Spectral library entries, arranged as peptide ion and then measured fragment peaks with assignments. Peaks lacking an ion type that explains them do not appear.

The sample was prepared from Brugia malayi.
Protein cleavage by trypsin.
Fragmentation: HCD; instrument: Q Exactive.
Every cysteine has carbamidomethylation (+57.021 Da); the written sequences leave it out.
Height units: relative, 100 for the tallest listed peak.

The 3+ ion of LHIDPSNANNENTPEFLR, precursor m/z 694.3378
102.055 10 Imm-E
110.071 57 Imm-H
120.081 22 Imm-F
158.092 11 y1-NH3
175.119 39 y1
185.092 9 internal-PS
199.108 17 internal-TP
223.155 29 a2
226.082 9 internal-NE-H2O
227.102 31 internal-PE
244.092 10 internal-NE
251.150 100 b2
288.202 14 y2
331.187 15 y5++
364.233 31 b3
366.177 18 internal-HID
374.171 14 internal-PEF
435.271 26 y3
479.261 40 b4
564.314 10 y4
661.366 90 y5
762.413 22 y6
777.388 14 b7
848.425 14 b8
876.457 41 y7
1005.498 11 y8
Probability correct: 0.99

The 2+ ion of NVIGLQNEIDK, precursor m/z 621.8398
101.071 8 Imm-Q
102.055 13 Imm-E
129.102 24 y1-H2O
130.086 12 y1-NH3
143.117 9 internal-IG-CO
147.112 20 y1
171.112 7 internal-IG
186.123 100 a2
214.118 40 b2
226.081 8 internal-NE-H2O
244.092 10 internal-NE
262.139 10 y2
327.201 10 b3
515.281 14 y9++
613.328 5 precursor-NH3++
618.307 7 y5
746.365 6 y6
916.471 37 y8
1029.555 30 y9
Probability correct: 0.99

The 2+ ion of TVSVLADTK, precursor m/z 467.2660
129.102 18 y1-H2O
147.112 14 y1
173.127 100 a2
201.122 21 b2
248.159 27 y2
434.221 5 y4
547.304 12 y5
733.404 45 y7
Probability correct: 0.99